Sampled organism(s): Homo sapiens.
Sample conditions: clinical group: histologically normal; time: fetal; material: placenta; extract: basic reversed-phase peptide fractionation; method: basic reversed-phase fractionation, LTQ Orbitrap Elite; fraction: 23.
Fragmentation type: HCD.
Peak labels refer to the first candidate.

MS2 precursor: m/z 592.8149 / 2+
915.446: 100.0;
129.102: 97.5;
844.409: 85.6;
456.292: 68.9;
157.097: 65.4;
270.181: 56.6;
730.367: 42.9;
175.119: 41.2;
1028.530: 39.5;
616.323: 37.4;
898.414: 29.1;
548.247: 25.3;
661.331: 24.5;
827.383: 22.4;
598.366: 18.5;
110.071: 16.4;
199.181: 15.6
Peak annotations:
175.119  y1
456.292  y4
616.323  y5
730.367  y6
844.409  y7
915.446  y8
1028.530  y9
157.097  b1
270.181  b2
827.383  y7-17
898.414  y8-17
129.102  a1
Interpretation: (carb)-ILANNC(cam)PALR
Estimated confidence: confident, 99%
Modifications: carbamylation on the N-terminus and carbamidomethylation on C6
Chemical formula: C49H85N17O15S
Precursor mass error: +1.7 ppm
Share of listed intensity explained: 87%
Observed mass: 1183.615 Da
Order not fixed by the main ion series: P7-L9